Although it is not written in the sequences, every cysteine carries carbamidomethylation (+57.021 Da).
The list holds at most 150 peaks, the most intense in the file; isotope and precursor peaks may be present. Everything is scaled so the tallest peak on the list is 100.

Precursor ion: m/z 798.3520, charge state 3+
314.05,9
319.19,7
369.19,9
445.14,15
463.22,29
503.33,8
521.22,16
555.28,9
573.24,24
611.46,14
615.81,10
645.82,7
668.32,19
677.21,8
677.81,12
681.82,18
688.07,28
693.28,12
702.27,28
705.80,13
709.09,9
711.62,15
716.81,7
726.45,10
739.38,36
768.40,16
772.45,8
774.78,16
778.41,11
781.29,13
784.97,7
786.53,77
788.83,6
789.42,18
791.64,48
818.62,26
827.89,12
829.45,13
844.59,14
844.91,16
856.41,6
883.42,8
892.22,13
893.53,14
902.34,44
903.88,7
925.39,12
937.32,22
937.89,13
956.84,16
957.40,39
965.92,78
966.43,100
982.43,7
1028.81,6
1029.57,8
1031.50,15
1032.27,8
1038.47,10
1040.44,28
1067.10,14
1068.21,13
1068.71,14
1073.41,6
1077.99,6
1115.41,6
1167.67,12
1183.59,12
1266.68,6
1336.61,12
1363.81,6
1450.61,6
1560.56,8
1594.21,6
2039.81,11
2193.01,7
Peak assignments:
ion	m/z
b3-H2O	314.05
y3	319.19
b4-H2O or y5-H2O	445.14
y5 or b4	463.22
b11-H2O^2+	555.28
b6-H2O	573.24
b13-H2O^2+	668.32
b13^2+	677.81
y13^2+	702.27
y7	739.38
y15-H2O^2+	778.41
b16^2+	827.89
y16^2+	844.59
y17^2+	902.34
y9	925.39
y18^2+	937.32
y19^2+ or b18^2+	965.92
y20^2+	1031.50
y10	1040.44
y21^2+	1067.10
y12	1266.68
b14-H2O	1450.61
Proposed peptide: EMAMGADNGIHLLDDAFEGSDGK
How sure: confident
Modifications: none; Calculated mass: 2392.0311 Da; Mass error: +1.3 ppm; Share of listed intensity explained: 35%; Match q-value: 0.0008; Precursor neutral mass: 2392.034 Da; Residues the ladder does not order: E1-M2, M4-G5, N8-I10, D15-A16, F17-S20, D21-K23

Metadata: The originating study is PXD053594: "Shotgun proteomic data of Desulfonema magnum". Biological source: Desulfonema magnum str. Montpellier. Sample details: material: cells; medium: benzoate; extract: whole-cell lysate, in-solution tryptic digest (shotgun). The proteins had been digested by trypsin. Data were collected on Bruker Daltonics amaZon series. Fragment masses are of low resolution, good to about 0.5 m/z.